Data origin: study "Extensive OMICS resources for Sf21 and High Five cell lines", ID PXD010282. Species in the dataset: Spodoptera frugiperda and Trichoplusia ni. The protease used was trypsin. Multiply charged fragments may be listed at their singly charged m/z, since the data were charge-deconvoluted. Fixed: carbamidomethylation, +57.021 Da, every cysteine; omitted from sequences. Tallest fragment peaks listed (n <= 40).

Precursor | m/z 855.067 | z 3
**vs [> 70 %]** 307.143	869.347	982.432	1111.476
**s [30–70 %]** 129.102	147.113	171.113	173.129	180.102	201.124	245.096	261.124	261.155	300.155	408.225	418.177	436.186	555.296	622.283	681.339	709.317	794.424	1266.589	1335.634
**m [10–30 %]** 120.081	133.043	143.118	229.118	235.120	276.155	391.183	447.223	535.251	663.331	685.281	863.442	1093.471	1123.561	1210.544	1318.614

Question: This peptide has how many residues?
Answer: 23 amino acid residues.

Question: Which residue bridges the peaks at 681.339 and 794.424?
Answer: Difference 113.085, in line with leucine or isoleucine (L/I) (residue mass 113.084).

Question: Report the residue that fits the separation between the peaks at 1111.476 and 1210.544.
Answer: The gap equals 99.068 and corresponds to valine (V), which has a residue mass of 99.068.

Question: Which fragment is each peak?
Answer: y1-H2O at 129.102; imm. C(cam) at 133.043; y1 at 147.113; int IS-CO at 173.129; int IS at 201.124; int VE at 229.118; int PH at 235.120; int M(ox)P at 245.096; b2 at 261.124; y2 at 307.143; y3-H2O at 418.177; y3 at 436.186; y4 at 535.251; y5 at 622.283; b6-H2O at 663.331; b6 at 681.339; y6 at 709.317; b7 at 794.424; b8-H2O at 863.442; y7 at 869.347; y8 at 982.432; y9-H2O at 1093.471; y9 at 1111.476; b11 at 1123.561; y10 at 1210.544; b13-H2O at 1335.634

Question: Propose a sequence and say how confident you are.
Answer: IM(ox)PHSVISANGETVELCSSVECK, probability 99%

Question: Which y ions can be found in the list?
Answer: y1, y2, y3, y4, y5, y6, y7, y8, y9 and y10.

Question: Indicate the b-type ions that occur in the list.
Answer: b2, b6, b7 and b11.

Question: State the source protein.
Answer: Clustered mitochondria protein homolog (LOC118269190, A0A9R0D4P0, Spodoptera frugiperda), residues 799 to 821 (not unique: other genes encoding it, 1).

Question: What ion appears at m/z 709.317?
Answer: m/z 709.317 is due to y6, that is, the last 6 residues (SSVECK), charge 1+.